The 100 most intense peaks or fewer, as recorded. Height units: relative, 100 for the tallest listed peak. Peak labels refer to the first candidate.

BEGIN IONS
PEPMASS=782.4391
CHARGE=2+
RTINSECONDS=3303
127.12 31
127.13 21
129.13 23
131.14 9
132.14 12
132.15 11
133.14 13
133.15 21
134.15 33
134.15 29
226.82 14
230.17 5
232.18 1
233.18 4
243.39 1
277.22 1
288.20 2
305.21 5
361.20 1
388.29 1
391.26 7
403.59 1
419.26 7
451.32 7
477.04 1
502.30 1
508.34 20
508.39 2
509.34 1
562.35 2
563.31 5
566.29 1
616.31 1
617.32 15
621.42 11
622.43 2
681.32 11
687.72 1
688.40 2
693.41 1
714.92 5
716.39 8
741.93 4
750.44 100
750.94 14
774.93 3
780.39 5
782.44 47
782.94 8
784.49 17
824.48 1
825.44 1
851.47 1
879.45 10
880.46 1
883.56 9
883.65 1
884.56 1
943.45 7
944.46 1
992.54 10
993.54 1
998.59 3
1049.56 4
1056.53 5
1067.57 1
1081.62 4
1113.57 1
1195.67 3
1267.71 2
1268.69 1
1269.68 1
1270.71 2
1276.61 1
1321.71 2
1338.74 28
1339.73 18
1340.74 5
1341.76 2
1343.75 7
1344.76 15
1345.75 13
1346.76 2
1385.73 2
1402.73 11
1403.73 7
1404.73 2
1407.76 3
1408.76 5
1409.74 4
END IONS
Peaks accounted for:
- 451.32: y1 +K[TMTpro]
- 508.34: y2 +G
- 621.42: y3 +L
- 784.49: y4 +Y
- 883.56: y5 +V
- 998.59: y6 +D
- 419.26: b1 +[TMTpro]-N
- 566.29: b2 +M[Oxidation]
- 681.32: b3 +D
- 780.39: b4 +V
- 943.45: b5 +Y
- 1056.53: b6 +L
- 1113.57: b7 +G
- 1081.62: y7-CH4SO
- 502.30: b2-CH4SO
- 617.32: b3-CH4SO
- 716.39: b4-CH4SO
- 879.45: b5-CH4SO
- 992.54: b6-CH4SO
- 1049.56: b7-CH4SO
- 391.26: a1
- 750.44: prec-CH4SO²⁺
- 782.44: prec²⁺
- 305.21: tag ion
- 127.12: reporter
- 127.13: reporter
- 129.13: reporter
- 131.14: reporter
- 132.14: reporter
- 132.15: reporter
- 133.14: reporter
- 133.15: reporter
- 134.15: reporter
- 134.15: reporter
- 509.34: y2 iso1
- 622.43: y3 iso1
- 750.94: prec-CH4SO²⁺ iso1
- 782.94: prec²⁺ iso1
- 880.46: b5-CH4SO iso1
- 884.56: y5 iso1
- 944.46: b5 iso1
- 993.54: b6-CH4SO iso1
Candidate peptides: {"[TMTpro]-NM[Oxidation]DVYLGK[TMTpro]": "99%"}
Elemental formula: C57[13C]14H116N12[15N]4O20S
Calculated mass: 1562.8624 Da
Precursor mass error: +0.8 ppm
Cleavages seen: 7 of 7
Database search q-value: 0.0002
Species: Bdellovibrio bacteriovorus

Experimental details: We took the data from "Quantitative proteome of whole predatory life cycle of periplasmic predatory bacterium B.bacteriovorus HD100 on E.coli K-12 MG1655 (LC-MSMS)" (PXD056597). Source species: Bdellovibrio bacteriovorus HD100. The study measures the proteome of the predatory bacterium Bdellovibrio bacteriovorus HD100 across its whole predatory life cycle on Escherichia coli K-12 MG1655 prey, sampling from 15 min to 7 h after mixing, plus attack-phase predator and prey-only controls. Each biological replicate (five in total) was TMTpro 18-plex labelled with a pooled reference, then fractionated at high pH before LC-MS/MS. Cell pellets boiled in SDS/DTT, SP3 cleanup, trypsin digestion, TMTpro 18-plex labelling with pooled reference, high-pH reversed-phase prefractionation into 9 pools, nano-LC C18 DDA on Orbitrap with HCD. Sample conditions: strain: HD100 and K-12 MG1655; material: cell pellet; genotype: wild type; medium: Ca/HEPES buffer. Digestion was done with trypsin. Spectra were acquired on Orbitrap Fusion Lumos.